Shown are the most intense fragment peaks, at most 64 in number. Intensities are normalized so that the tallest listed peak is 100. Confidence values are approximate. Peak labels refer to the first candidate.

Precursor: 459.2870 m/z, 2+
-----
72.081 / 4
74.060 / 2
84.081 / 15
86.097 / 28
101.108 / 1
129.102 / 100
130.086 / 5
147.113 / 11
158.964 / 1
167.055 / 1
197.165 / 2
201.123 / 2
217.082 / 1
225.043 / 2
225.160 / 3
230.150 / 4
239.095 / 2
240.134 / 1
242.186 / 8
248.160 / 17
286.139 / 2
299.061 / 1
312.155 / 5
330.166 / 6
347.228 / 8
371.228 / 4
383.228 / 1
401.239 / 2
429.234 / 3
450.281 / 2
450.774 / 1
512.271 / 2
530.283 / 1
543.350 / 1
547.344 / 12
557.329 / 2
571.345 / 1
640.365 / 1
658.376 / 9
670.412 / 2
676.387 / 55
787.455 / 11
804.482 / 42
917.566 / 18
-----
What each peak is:
147.113 → y1
248.160 → y2
347.228 → y3
547.344 → y5
676.387 → y6
804.482 → y7
242.186 → b2
371.228 → b3
571.345 → b5
670.412 → b6
129.102 → y1-H2O
130.086 → y1-NH3
230.150 → y2-H2O
658.376 → y6-H2O
787.455 → y7-NH3
225.160 → b2-NH3
543.350 → a5
450.281 → precursor-H2O²⁺
450.774 → precursor-NH3²⁺
917.566 → precursor
201.123 → int SI
217.082 → int ES
312.155 → int ESI-H2O
330.166 → int ESI
401.239 → int SIVT
429.234 → int ESIV
72.081 → imm V
74.060 → imm T
84.081 → imm K-NH3
86.097 → imm L/I
101.108 → imm K
Ranked matches:
- LKESIVTK, confident
Modifications: none | Calculated mass: 916.5593 Da | Error: +0.1 ppm | Explained intensity: 95% | Cleavages seen: 6 of 7 | Protein: A-type ATP synthase subunit I (atpI, A0A060HN12) | Protein positions: 260-267 | Order not shown by the fragments: S4-I5

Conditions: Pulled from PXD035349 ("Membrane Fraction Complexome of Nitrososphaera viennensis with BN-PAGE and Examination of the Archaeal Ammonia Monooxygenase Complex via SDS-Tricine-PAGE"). Sampled organism(s): Nitrososphaera viennensis EN76. The sample: strain: EN76; material: membrane fraction; medium: freshwater medium with ammonium chloride and pyruvate; setting: continuous bioreactor culture; extract: n-dodecyl-beta-D-maltoside solubilised membrane proteins, gel bands. Protease for the digest: trypsin. The experiment used Q Exactive HF as its mass spectrometer. Fragments with a clear isotope pattern were recalculated as singly charged ions.